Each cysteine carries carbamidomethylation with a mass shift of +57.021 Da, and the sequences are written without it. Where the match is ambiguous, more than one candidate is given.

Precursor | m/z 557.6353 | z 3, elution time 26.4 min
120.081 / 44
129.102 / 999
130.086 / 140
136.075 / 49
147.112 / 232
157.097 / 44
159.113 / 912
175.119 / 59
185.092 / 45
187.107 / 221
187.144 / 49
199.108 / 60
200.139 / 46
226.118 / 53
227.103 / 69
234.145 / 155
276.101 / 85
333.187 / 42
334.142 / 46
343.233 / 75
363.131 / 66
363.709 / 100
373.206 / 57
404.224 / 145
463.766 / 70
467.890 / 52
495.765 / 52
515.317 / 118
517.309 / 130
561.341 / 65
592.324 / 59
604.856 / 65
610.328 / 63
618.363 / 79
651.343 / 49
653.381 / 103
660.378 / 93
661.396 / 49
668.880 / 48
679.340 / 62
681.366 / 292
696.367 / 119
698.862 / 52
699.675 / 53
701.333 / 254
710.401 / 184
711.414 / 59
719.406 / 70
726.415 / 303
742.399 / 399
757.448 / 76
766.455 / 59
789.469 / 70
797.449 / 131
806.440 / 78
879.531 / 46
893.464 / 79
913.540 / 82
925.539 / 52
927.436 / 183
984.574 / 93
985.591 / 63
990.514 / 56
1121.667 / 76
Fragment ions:
175.119,y1
333.187,y3
404.224,y4
495.765,y10++
517.309,y5
592.324,b6-H2O
610.328,b6
618.363,y6
681.366,b7
719.406,y7
806.440,y8
893.464,y9
990.514,y10
What it could be:
  ARPTPSAPSSTTLATGR, probability 0.90
  SVM[Oxidation]QSPVKAPAQSPVK isolated at M+1, probability 0.05
The fragments do not clearly separate these candidates.
PTMs: none
Calculated monoisotopic mass: 1669.8747 Da
Precursor error: +5.6 ppm
Bonds covered: 10 of 16
Observed mass: 1669.884 Da
Probably mixed in: KAGVLEPAISK, charge 2, m/z 556.84; its peaks: y1 147.112, b2 200.139, y2 234.145, y5 515.317, y7 757.448, b9 879.531, y9 913.540, y10 984.574

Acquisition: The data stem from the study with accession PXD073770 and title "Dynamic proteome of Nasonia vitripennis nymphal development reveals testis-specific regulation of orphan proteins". Sampled organism(s): Nasonia vitripennis. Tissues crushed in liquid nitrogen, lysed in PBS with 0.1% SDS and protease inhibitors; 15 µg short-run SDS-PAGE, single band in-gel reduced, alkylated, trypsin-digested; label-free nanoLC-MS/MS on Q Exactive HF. Protein digestion was performed with trypsin. For these measurements the instrument was Q Exactive HF.